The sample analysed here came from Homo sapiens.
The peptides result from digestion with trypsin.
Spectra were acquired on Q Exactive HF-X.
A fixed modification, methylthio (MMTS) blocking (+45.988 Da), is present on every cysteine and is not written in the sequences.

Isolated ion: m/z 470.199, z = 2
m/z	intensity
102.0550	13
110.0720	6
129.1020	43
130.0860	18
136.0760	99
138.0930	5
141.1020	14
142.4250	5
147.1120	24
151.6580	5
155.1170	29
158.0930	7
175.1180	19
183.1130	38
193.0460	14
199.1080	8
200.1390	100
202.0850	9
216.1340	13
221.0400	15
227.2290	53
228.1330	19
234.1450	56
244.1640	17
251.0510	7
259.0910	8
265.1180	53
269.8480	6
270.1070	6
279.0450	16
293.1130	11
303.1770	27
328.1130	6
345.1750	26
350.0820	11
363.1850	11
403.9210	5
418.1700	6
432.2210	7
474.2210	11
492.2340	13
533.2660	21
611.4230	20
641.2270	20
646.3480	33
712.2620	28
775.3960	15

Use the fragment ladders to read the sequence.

With m/z 470.199 and charge 2+, the precursor has a neutral mass of 938.383 Da.

y ions, from the C-terminus, starting at water plus a proton (19.018):
y1 147.1120: +128.0942 = K
y2 234.1450: +87.0330 = S
y3 363.1850: +129.0400 = E
y4 492.2340: +129.0490 = E
y5 641.2270: +148.9930 = C(+45.99)
y6 712.2620: +71.0350 = A
Subtracting the last y ion from MH+: 227.13 = a mass that would fit A + R, or L/I + N, or Q + V

What the steps support is <227.13>ACEESK; they leave the rest open.

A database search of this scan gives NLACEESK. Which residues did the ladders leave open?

227.13 Da is NL, whose residues add up to 227.127.
Whole peptide: calculated 938.384 Da, measured 938.383.

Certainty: 0.99
Peak labels: a2 at 200.1390, y2 at 234.1450, y1-H2O at 129.1020, y6 at 712.2620, y3-H2O at 345.1750, y1 at 147.1120, y5 at 641.2270, b2 at 228.1330, y1-NH3 at 130.0860, y4 at 492.2340, y2-H2O at 216.1340, Imm-E at 102.0550, y3 at 363.1850, y4-H2O at 474.2210, int. ACE at 350.0820